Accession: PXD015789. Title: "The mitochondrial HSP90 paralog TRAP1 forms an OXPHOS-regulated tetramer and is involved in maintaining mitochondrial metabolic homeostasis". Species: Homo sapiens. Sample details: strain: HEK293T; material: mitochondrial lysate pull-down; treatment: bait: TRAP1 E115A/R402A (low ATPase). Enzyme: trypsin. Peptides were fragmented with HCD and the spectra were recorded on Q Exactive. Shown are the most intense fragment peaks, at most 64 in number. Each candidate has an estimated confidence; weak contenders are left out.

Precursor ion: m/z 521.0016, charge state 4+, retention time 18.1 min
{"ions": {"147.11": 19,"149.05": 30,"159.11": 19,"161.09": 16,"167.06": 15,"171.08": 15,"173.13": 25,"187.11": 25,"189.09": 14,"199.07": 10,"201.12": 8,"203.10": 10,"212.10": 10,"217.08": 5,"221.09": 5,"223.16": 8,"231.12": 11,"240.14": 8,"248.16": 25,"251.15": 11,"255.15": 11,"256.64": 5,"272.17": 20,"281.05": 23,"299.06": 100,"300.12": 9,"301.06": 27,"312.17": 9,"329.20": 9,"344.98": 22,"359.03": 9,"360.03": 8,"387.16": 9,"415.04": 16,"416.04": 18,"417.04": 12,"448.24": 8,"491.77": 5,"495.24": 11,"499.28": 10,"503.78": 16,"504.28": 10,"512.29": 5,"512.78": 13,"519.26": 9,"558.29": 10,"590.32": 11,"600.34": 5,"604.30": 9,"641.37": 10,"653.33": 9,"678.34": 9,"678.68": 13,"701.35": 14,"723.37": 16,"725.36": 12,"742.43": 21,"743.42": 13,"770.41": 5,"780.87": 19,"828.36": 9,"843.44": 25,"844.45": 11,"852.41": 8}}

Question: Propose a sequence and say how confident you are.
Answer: STESVQGSTSKHEFQAETK
Reliability: 99%

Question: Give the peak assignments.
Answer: [(147.11, "y1"), (161.09, "a2"), (171.08, "b2-H2O"), (189.09, "b2"), (248.16, "y2"), (300.12, "b3-H2O"), (387.16, "b4-H2O"), (448.24, "y4"), (495.24, "y8++"), (558.29, "y5-H2O"), (653.33, "y11++"), (723.37, "y6"), (725.36, "y13++"), (780.87, "y14-NH3++"), (852.41, "y7")]

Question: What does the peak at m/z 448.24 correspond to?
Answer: What appears at m/z 448.24 is y4, namely the last 4 residues (AETK), charge 1+.